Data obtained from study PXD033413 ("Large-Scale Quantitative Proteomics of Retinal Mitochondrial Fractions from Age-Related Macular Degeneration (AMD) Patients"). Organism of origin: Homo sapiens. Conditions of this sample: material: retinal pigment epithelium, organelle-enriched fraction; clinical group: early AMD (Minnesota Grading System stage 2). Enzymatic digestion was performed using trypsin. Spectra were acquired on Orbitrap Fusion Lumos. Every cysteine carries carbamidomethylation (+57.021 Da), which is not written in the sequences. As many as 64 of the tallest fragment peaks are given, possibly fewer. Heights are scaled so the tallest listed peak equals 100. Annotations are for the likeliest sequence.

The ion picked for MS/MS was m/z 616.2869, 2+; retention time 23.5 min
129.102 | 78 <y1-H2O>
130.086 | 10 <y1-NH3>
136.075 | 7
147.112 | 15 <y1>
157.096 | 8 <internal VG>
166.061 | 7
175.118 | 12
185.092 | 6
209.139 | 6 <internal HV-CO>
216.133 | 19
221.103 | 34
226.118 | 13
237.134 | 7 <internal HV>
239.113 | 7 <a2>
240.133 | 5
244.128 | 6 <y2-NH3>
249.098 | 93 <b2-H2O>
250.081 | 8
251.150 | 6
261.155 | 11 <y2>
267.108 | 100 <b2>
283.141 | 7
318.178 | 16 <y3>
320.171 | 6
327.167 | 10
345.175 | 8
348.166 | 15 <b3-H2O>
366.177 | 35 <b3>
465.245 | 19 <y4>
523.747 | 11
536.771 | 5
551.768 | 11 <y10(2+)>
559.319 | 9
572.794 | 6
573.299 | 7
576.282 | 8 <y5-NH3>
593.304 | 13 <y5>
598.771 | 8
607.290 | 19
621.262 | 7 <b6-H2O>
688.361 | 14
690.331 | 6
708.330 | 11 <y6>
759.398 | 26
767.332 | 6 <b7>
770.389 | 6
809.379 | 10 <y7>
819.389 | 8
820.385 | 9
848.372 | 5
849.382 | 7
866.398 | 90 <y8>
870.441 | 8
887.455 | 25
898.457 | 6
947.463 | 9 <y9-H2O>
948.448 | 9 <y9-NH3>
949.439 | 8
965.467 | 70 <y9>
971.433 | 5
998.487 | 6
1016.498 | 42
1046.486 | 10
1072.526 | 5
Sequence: EHVGTDQFGNK
Certainty: firm, 99%
Molecular formula: C52H78N16O19
Precursor mass error: -3.0 ppm
Bond coverage: 10 of 10
From protein: NADH dehydrogenase [ubiquinone] 1 alpha subcomplex assembly factor 2 (NDUFAF2, Q8N183)
Residues: 21-31
Measured neutral mass: 1230.559 Da
Order not fixed by the main ion series: none